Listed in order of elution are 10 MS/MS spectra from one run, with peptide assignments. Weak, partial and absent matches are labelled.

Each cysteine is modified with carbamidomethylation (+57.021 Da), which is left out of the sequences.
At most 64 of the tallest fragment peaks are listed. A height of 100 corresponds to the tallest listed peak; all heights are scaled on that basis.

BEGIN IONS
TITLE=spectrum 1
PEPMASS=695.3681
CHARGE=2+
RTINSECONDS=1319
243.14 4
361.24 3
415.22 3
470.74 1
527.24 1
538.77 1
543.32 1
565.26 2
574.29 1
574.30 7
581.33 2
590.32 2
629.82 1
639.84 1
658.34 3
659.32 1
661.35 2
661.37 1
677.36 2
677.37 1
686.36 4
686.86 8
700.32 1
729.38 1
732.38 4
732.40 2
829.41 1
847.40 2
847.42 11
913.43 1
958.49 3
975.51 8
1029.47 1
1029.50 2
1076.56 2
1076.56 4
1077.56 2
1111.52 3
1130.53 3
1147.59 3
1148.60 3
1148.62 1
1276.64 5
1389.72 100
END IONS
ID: LEATKDAANN[+0.9840]TLK (prob. 75%); or LEATKDAAN[+0.9840]NTLK (prob. 25%)
Precursor neutral mass: 1388.722 Da
Fragment ions (first sequence): {"243.14": "b2", "361.24": "y3", "415.22": "b4", "543.32": "b5", "574.30": "y11 2+", "590.32": "y5", "629.82": "y12-H2O 2+", "658.34": "b6", "661.35": "y6", "686.36": "parent-H2O 2+", "686.86": "parent-NH3 2+", "729.38": "b7", "732.38": "y7", "829.41": "y8-H2O", "847.42": "y8", "958.49": "y9-NH3", "975.51": "y9", "1029.50": "b10", "1076.56": "y10", "1077.56": "y10 M+1", "1130.53": "b11", "1147.59": "y11", "1148.60": "y11 M+1", "1276.64": "y12", "1389.72": "parent"}

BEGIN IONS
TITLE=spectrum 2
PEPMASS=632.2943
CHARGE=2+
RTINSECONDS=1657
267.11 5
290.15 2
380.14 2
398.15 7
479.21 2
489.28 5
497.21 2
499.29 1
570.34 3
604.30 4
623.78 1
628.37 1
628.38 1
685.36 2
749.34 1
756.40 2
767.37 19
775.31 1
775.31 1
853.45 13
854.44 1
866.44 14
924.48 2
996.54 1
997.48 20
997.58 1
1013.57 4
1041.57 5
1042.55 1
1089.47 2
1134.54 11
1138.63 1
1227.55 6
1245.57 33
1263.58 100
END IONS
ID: EHMVYDKADR (prob. 99%)
Molecular formula: C53H82N16O18S
Bonds covered: 8 of 9
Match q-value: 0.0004
Precursor neutral mass: 1262.574 Da
Fragment ions: {"267.11": "b2", "290.15": "y2", "380.14": "b3-H2O", "398.15": "b3", "479.21": "b4-H2O", "489.28": "y4", "497.21": "b4", "604.30": "y5", "623.78": "parent-NH3 2+", "767.37": "y6", "775.31": "b6", "866.44": "y7", "997.48": "y8", "1089.47": "b9", "1134.54": "y9", "1263.58": "parent"}

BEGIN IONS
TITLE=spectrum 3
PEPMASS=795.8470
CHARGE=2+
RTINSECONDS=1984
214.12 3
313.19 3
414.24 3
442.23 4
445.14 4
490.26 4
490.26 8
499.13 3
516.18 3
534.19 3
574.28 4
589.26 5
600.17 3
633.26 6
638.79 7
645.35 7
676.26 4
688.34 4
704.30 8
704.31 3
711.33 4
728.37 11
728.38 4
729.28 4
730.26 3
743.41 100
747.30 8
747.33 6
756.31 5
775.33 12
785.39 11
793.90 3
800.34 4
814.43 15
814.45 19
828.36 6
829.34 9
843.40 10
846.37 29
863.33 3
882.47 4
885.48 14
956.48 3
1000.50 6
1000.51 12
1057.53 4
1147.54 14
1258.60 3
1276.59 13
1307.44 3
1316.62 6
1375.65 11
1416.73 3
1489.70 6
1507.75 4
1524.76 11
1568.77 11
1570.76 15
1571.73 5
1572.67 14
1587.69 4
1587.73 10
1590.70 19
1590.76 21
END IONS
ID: CNGSDTIN[+0.9840]PWSNPK (prob. 70%); or something else (prob. 30%)
Precursor neutral mass: 1589.679 Da
Fragment ions: {"728.37": "y6", "843.40": "y7", "863.33": "b8", "956.48": "y8", "1057.53": "y9", "1316.62": "y12"}

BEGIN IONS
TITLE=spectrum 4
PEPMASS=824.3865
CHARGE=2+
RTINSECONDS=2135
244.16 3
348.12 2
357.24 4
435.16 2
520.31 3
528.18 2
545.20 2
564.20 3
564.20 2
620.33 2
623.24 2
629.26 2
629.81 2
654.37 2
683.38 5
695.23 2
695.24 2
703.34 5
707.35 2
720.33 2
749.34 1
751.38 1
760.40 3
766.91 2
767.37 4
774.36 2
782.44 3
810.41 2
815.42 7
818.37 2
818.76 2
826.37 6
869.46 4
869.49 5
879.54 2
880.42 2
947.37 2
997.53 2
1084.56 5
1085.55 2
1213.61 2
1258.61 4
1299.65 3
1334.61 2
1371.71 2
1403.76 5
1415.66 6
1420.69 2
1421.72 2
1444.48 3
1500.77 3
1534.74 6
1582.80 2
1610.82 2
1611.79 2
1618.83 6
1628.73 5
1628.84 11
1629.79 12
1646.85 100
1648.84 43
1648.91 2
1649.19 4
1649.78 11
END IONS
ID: TMDSQ[+0.9840]SQSVYYLPK (prob. 90%)
Molecular formula: C72H110N16O26S
Bonds covered: 11 of 13
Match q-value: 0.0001
Precursor neutral mass: 1646.758 Da
Fragment ions: {"244.16": "y2", "348.12": "b3", "357.24": "y3", "435.16": "b4", "520.31": "y4", "564.20": "b5", "683.38": "y5", "782.44": "y6", "869.49": "y7", "947.37": "b9-H2O", "997.53": "y8", "1084.56": "y9", "1213.61": "y10", "1415.66": "y12"}

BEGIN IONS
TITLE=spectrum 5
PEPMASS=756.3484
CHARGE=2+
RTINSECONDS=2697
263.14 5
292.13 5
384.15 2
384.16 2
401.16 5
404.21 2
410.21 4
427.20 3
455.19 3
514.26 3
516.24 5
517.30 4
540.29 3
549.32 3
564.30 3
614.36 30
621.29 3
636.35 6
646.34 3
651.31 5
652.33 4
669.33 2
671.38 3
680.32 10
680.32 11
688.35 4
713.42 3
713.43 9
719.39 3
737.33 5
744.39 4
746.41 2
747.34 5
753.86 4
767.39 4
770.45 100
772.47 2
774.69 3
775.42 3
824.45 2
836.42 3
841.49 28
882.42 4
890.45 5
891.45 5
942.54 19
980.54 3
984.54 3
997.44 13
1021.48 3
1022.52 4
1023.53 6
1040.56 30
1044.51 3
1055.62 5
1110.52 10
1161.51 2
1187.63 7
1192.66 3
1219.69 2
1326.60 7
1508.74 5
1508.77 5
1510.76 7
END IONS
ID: GQSELN[+0.9840]DMSNFIR (prob. 90%)
Molecular formula: C62H98N18O24S
Bonds covered: 7 of 12
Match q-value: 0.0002
Precursor neutral mass: 1510.682 Da
Fragment ions: {"549.32": "y4", "636.35": "y5", "747.34": "parent-H2O 2+", "767.39": "y6", "882.42": "y7", "997.44": "y8", "1110.52": "y9", "1326.60": "y11"}

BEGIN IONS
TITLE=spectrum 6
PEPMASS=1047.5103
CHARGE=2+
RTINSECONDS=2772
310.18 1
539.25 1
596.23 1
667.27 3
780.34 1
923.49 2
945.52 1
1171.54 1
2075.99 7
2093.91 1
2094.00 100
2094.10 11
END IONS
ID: Q[+0.9840]DVDHALYIDGITINDYK (prob. 80%); or something else (prob. 20%)
Precursor neutral mass: 2093.006 Da
Fragment ions: {"310.18": "y2", "539.25": "y4", "596.23": "b5", "667.27": "b6", "780.34": "b7", "923.49": "y8", "1171.54": "b10", "2094.00": "parent"}

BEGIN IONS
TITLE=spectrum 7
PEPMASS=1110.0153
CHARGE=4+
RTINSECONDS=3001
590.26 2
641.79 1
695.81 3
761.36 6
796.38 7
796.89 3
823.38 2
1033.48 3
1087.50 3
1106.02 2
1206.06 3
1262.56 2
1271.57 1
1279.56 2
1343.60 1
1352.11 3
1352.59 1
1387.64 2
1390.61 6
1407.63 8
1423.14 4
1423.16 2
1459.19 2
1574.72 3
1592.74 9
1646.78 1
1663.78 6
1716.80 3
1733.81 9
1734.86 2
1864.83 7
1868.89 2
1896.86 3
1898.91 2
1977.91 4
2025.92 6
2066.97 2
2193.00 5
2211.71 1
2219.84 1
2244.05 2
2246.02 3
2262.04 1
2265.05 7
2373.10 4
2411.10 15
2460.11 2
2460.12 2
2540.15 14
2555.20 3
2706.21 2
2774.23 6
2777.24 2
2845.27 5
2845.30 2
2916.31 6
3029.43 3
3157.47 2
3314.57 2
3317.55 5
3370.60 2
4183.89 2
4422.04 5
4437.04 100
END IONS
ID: RPN[+0.9840]GYNQSNFTQIAAAYEFAQSIGDYSTNSPNHHGTPPQR (prob. 60%); or RPNGYNQ[+0.9840]SNFTQIAAAYEFAQSIGDYSTNSPNHHGTPPQR (prob. 10%); or RPNGYN[+0.9840]QSNFTQIAAAYEFAQSIGDYSTNSPNHHGTPPQR (prob. 10%); or RPNGYNQSN[+0.9840]FTQIAAAYEFAQSIGDYSTNSPNHHGTPPQR (prob. 5%); or something else (prob. 15%)
Precursor neutral mass: 4436.032 Da
Fragment ions (first sequence): {"590.26": "b10 2+", "695.81": "b12-H2O 2+", "761.36": "b13 2+", "823.38": "b15-H2O 2+", "1087.50": "b19 2+", "1206.06": "y22 2+", "1262.56": "b11-H2O", "1343.60": "y24-NH3 2+", "1352.11": "y24 2+", "1387.64": "y25 2+", "1390.61": "b12-H2O", "1423.14": "y26 2+", "1574.72": "b14-H2O", "1592.74": "b14", "1663.78": "b15", "1716.80": "b16-H2O", "1864.83": "y17", "1977.91": "y18", "2025.92": "y37-H2O 2+", "2193.00": "y20", "2246.02": "y21-H2O", "2373.10": "b21", "2411.10": "y22", "2460.12": "b22", "2540.15": "y23", "2555.20": "b23-H2O", "2774.23": "y25", "2845.30": "y26", "2916.31": "y27", "3029.43": "y28", "3157.47": "y29", "4183.89": "y38", "4437.04": "parent"}

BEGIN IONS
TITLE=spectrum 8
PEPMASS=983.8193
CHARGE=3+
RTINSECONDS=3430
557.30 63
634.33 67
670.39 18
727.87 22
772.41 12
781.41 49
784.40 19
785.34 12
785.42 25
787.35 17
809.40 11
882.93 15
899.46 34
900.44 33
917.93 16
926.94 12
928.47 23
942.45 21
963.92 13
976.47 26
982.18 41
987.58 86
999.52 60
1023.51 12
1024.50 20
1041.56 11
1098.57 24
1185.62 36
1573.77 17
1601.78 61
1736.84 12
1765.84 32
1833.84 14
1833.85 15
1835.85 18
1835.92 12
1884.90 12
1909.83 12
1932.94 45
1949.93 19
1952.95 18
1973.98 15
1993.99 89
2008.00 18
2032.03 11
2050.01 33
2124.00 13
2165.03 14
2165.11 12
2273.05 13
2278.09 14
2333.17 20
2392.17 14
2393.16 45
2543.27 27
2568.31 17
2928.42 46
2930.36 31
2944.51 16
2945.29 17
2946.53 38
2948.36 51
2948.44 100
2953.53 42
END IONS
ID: AYM[+15.9949]YQIRPTISNFYSVVDN[+0.9840]LPVGER (prob. 90%)
Molecular formula: C133H201N33O41S
Bonds covered: 11 of 24
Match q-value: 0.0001
Precursor neutral mass: 2948.436 Da
Fragment ions: {"557.30": "y5", "670.39": "y6", "727.87": "b12 2+", "785.42": "y7", "882.93": "b14 2+", "900.44": "y8", "917.93": "b15-NH3 2+", "942.45": "b7", "999.52": "y9", "1098.57": "y10", "1185.62": "y11", "1601.78": "b13", "1833.85": "b15-H2O", "1932.94": "b16-H2O", "2008.00": "y18", "2032.03": "b17-H2O", "2050.01": "b17", "2165.03": "b18", "2393.16": "b20", "2568.31": "y22"}

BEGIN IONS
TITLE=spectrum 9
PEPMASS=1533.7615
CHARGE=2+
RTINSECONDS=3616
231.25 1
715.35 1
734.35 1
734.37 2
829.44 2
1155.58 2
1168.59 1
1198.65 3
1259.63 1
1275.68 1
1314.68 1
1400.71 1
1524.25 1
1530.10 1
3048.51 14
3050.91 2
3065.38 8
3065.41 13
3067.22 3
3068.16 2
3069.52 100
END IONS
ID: EAGNFTISLEGTEGLFSN[+0.9840]GQAIYLYDKK (prob. 50%); or EAGNFTISLEGTEGLFSNGQAIYLYDKK with an M+1 precursor (prob. 5%); or something else (prob. 45%)
Precursor neutral mass: 3065.508 Da
Fragment ions (first sequence): {"715.35": "b7-H2O", "829.44": "y6", "1198.65": "y10", "1400.71": "y12"}

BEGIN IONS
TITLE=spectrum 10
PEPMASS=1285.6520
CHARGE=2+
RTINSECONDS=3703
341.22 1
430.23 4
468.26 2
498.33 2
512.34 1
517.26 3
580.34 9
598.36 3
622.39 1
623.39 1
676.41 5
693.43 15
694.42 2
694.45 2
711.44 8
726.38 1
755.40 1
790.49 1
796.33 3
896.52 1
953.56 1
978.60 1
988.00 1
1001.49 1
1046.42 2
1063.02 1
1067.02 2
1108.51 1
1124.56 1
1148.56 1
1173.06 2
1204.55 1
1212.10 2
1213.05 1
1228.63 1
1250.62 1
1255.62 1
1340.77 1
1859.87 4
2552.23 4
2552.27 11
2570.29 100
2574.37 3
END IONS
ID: IINVASIPGLSFQLASYSSN[+0.9840]NSMR (prob. 40%); or IINVASIPGLSFQLASYSSNN[+0.9840]SMR (prob. 35%); or IINVASIPGLSFQLASYSSNNSMR[+0.9840] (prob. 15%); or something else (prob. 10%)
Precursor neutral mass: 2569.289 Da
Fragment ions (first sequence): {"341.22": "b3", "580.34": "b6-H2O", "598.36": "b6", "693.43": "b7-H2O", "694.42": "b7-NH3", "711.44": "b7", "790.49": "b8-H2O", "796.33": "y7", "978.60": "b10", "1046.42": "y9", "1340.77": "b13", "1859.87": "y17"}

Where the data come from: The sample was prepared from Chryseobacterium nematophagum. The sample: material: culture supernatant (secreted proteins); genotype: wild type; time: overnight culture; extract: TCA precipitation. Digestion of the proteins employed trypsin. The instrument used was timsTOF HT.